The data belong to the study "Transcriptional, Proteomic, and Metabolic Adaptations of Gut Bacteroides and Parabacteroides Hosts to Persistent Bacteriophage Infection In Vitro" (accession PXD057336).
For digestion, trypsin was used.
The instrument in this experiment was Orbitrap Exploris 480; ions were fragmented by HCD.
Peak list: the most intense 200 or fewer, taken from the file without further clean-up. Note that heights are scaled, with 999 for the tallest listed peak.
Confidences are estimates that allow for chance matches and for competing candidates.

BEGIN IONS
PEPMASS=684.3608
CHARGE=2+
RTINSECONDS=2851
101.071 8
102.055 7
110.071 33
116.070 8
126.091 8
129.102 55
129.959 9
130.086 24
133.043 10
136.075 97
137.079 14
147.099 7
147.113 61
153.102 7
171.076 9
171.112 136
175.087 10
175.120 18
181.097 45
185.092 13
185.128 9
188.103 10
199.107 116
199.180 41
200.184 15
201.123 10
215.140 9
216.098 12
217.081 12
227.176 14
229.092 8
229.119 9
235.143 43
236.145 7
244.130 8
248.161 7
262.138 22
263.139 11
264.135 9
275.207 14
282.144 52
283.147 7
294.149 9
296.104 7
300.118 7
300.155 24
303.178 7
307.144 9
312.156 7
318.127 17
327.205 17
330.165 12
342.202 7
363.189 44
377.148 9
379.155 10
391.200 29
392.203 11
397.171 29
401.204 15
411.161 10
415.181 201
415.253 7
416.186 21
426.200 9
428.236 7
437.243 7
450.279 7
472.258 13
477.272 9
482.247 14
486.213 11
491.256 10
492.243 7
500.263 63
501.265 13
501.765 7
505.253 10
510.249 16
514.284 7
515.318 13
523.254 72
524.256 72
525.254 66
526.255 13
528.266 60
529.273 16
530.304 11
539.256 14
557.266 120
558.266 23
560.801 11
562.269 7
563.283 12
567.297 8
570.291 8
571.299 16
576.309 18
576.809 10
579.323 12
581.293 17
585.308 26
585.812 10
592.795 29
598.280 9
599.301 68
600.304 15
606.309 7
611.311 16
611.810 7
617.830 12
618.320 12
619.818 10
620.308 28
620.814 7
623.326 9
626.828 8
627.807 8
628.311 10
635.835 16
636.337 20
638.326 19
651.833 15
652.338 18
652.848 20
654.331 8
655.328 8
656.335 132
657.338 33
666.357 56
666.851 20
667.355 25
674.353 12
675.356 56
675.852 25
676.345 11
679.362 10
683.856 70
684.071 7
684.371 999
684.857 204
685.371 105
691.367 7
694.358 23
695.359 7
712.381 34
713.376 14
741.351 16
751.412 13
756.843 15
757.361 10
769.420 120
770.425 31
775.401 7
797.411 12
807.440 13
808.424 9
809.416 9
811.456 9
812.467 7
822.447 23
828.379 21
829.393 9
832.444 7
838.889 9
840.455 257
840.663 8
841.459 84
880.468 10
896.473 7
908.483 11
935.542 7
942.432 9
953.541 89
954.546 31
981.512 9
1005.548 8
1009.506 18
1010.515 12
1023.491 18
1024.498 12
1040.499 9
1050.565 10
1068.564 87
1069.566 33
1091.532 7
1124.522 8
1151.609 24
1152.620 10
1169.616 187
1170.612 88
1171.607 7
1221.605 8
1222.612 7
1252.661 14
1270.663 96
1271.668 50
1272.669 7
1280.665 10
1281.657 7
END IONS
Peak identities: 110.07 = imm(H); 129.10 = y1-H2O; 130.09 = y1-NH3; 147.11 = y1; 171.11 = a2; 181.10 = b2-H2O; 185.13 = internal IA; 199.11 = b2; 201.12 = internal DI-CO; 217.08 = internal TD; 229.12 = internal DI; 244.13 = y2-H2O; 262.14 = y2; 282.14 = b3-H2O; 283.15 = b3-H2O iso1; 300.12 = internal TTD-H2O; 300.16 = b3; 312.16 = internal TDI-H2O; 318.13 = internal TTD; 330.17 = internal TDI; 363.19 = y3; 397.17 = b4-H2O; 401.20 = internal TDIA; 411.16 = internal GHTD; 415.18 = b4; 416.19 = b4 iso1; 477.27 = y9++; 510.25 = b5-H2O; 528.27 = b5; 529.27 = b5 iso1; 539.26 = y5-H2O; 557.27 = y5; 558.27 = y5 iso1; 576.31 = y11-H2O++; 576.81 = y11-H2O++ iso1; 581.29 = b6-H2O; 585.31 = y11++; 585.81 = y11++ iso1; 599.30 = b6; 600.30 = b6 iso1; 611.31 = b12++; 611.81 = b12++ iso1; 626.83 = y12-H2O++; 635.84 = y12++; 636.34 = y12++ iso1; 638.33 = y6-H2O; 656.34 = y6; 657.34 = y6 iso1; 675.36 = prec-H2O++; 675.85 = prec-H2O++ iso1; 712.38 = b7; 751.41 = y7-H2O; 769.42 = y7; 770.43 = y7 iso1; 811.46 = b8; 812.47 = b8 iso1; 822.45 = y8-H2O; 840.46 = y8; 841.46 = y8 iso1; 953.54 = y9; 954.55 = y9 iso1; 1050.57 = y10-H2O; 1068.56 = y10; 1069.57 = y10 iso1; 1151.61 = y11-H2O; 1152.62 = y11-H2O iso1; 1169.62 = y11; 1170.61 = y11 iso1; 1171.61 = y11 iso2; 1221.61 = b12; 1222.61 = b12 iso1; 1252.66 = y12-H2O; 1270.66 = y12; 1271.67 = y12 iso1; 1272.67 = y12 iso2
Suggested sequence: PTTDIAIVGHTDK
Certainty: near certain
Explained intensity: 49%
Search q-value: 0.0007
Neutral mass: 1366.707 Da
Specificity: one end was not made by the enzyme